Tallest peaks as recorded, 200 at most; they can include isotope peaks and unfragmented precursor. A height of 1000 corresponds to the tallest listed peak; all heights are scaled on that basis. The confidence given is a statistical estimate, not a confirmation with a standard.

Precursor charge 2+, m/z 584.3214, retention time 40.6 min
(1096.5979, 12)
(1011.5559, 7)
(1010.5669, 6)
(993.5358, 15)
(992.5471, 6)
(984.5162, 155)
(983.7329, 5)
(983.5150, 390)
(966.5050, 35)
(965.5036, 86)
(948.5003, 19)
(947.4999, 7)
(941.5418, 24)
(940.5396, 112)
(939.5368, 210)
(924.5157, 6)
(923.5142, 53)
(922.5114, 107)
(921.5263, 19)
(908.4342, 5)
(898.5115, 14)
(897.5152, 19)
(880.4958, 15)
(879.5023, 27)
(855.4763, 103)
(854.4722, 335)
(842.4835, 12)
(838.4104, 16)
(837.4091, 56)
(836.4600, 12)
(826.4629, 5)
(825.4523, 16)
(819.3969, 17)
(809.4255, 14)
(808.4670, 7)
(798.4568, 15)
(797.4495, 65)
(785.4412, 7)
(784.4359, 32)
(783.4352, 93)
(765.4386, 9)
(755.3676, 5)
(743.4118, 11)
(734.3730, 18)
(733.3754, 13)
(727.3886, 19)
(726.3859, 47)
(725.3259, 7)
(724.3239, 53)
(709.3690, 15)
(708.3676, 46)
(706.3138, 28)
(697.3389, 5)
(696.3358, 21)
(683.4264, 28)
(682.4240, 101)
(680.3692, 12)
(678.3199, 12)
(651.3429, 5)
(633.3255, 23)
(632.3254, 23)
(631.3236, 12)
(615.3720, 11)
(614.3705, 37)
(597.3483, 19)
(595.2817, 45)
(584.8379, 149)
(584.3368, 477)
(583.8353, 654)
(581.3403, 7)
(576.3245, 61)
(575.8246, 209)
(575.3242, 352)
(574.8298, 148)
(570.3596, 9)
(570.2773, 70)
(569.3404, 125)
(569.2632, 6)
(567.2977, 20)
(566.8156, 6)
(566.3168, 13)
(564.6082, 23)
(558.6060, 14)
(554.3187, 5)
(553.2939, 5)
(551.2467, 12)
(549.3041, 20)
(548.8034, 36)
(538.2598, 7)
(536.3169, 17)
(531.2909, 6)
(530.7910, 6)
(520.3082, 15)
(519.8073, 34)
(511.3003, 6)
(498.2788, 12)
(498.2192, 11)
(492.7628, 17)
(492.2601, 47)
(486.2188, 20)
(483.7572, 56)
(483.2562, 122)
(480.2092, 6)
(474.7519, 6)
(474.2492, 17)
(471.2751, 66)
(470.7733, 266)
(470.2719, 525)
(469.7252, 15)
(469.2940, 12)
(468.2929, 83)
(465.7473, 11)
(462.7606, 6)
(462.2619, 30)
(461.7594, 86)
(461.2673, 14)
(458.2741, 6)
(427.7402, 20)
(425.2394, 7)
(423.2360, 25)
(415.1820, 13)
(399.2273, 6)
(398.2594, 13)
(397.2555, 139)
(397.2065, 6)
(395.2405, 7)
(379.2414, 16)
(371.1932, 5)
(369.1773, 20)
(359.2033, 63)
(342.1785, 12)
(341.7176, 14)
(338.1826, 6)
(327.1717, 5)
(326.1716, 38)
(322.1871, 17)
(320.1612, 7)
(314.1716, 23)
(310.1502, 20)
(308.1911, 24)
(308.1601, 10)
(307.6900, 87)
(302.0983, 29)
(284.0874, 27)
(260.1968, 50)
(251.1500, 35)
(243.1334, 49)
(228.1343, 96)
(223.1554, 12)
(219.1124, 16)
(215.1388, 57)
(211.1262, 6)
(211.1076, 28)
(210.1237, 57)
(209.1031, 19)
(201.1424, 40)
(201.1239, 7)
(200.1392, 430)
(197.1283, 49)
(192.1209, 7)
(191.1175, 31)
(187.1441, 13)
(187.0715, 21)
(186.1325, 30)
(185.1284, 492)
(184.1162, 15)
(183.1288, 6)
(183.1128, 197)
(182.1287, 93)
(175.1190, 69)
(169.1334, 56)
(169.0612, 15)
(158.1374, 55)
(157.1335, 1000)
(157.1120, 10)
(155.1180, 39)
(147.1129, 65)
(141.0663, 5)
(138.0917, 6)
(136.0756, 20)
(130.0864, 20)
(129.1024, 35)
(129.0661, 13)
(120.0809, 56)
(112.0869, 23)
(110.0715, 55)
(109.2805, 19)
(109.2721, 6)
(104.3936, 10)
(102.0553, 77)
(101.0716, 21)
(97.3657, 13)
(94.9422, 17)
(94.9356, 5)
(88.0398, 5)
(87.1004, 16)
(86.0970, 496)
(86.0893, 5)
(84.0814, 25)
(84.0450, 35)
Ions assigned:
y1	147.1129
y2	260.1968
y3	397.2555
y4	468.2929
y5	569.3404
y6	682.4240
y6 2+	341.7176
y7	797.4495
y7 2+	399.2273
y8	854.4722
y8 2+	427.7402
y9	983.5150
y9 2+	492.2601
y10	1096.5979
y10 2+	548.8034
b2	185.1284
b3	314.1716
b4	371.1932
b5	486.2188
y1-H2O	129.1024
y1-NH3	130.0864
y8-H2O	836.4600
y9-H2O	965.5036
y9-H2O 2+	483.2562
a2	157.1335
int(EG-H2O)	169.0612
int(EG)	187.0715
int(LT-CO)	187.1441
int(LT-H2O)	197.1283
int(AH)	209.1031
int(LT)	215.1388
int(HL-CO)	223.1554
int(LE)	243.1334
int(HL)	251.1500
int(EGD-H2O)	284.0874
int(EGD)	302.0983
int(TAH)	310.1502
int(AHL)	322.1871
int(LEGD)	415.1820
int(LTAH)	423.2360
imm(E-H2O)	84.0450
imm(K-NH3)	84.0814
imm(L/I)	86.0970
imm(D)	88.0398
imm(E)	102.0553
imm(H)	110.0715
imm(L/I) 13C	87.1004
a2 13C	158.1374
b2 13C	186.1325
y3 13C	398.2594
y4 13C	469.2940
y9-H2O 2+ 13C	483.7572
y9 2+ 13C	492.7628
y10 2+ 13C	549.3041
y6 13C	683.4264
y7 13C	798.4568
y8 13C	855.4763
y9-H2O 13C	966.5050
y9 13C	984.5162
Candidates, best first:
1) ALEGDLTAHLK - 99%
Modified residues: none
Molecular formula: C51H86N14O17
Cleavages seen: 10 of 10
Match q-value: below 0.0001
Protein match: ParB-like partition protein (Pden_0007, A1AXY0)
Position in protein: 247-257
Protein's organism: Paracoccus denitrificans
Neutral mass: 1166.628 Da
Order taken from the database: none

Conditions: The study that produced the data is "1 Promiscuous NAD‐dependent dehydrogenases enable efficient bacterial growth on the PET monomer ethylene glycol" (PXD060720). The sample is from Paracoccus denitrificans SD1. Conditions of this sample: material: cells. Cleavage enzyme: trypsin. MS2 spectra: HCD, acquired on Orbitrap Exploris 480.